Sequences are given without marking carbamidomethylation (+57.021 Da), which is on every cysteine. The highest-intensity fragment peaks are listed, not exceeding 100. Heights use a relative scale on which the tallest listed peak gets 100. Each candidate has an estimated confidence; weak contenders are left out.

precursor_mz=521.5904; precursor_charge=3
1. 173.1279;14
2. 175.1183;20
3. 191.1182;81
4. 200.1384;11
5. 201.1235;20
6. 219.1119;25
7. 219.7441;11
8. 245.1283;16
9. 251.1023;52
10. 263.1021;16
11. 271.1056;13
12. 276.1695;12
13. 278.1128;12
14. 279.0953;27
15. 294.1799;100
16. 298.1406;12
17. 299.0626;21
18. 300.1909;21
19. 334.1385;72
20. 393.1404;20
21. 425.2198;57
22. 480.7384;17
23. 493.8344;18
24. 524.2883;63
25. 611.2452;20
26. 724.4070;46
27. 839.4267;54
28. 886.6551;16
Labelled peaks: int. SL-CO at 173.1279, a2 at 191.1182, int. SL at 201.1235, b2 at 219.1119, int. DY-CO at 251.1023, int. FD at 263.1021, y2-H2O at 276.1695, int. YN at 278.1128, int. DY at 279.0953, y2 at 294.1799, int. SLV at 300.1909, b3 at 334.1385, int. DYN at 393.1404, y3 at 425.2198, y4 at 524.2883, b5 at 611.2452, y6 at 724.4070, y7 at 839.4267
Interpretation: AFDYNIDSLVMFK (99%)
Mods: none
Precursor mass error: +0.4 ppm
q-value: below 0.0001
Protein match: Probable sugar-binding periplasmic protein (PA3190, Q9HZ48)
Protein positions: 295-307
Species: Pseudomonas aeruginosa
Order taken from the database: A1-F2, Y4-N5, S8-L9, F12-K13

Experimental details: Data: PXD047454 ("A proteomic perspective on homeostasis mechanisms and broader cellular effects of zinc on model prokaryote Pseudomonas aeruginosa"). Sample origin: Pseudomonas aeruginosa PAO1. Recorded for this sample: material: cells; medium: M9 minimal medium; time: 16 h (mid-log phase). Proteins were digested with trypsin. Spectra from Q Exactive.